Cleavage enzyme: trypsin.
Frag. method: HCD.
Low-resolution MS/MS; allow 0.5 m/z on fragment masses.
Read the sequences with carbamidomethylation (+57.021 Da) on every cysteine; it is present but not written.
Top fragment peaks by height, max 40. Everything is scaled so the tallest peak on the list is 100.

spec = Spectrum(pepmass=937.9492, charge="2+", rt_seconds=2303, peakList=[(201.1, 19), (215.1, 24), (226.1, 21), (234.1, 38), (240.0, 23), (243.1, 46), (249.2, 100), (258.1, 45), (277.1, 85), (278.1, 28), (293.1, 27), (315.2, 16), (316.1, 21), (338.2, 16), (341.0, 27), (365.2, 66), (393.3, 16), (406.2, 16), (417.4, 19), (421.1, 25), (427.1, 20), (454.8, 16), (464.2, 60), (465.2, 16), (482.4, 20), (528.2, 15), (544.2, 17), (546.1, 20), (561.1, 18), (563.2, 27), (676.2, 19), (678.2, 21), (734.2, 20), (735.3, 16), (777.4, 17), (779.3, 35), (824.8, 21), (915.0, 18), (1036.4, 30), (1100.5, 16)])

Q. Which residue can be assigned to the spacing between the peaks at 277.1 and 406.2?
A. Delta = 129.1; match: glutamate (E) (residue mass 129.0).

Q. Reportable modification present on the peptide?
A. No, there is none to report.

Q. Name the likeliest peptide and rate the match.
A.
#1 LYEQTGFQETDVVMSK (near certain)

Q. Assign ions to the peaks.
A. 234.1 = y2, 249.2 = a2, 277.1 = b2, 365.2 = y3, 406.2 = b3, 454.8 = y8^2, 464.2 = y4, 465.2 = y4 iso1, 546.1 = y5-17, 563.2 = y5, 678.2 = y6, 779.3 = y7, 1036.4 = y9

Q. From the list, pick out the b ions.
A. b2 and b3.

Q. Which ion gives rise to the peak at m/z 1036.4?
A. The peak at m/z 1036.4 is assigned to y9, which represents the last 9 residues (QETDVVMSK), charge 1+.

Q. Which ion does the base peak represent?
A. That's a2 at m/z 249.2, in other words the first 2 residues (LY), charge 1+, minus CO.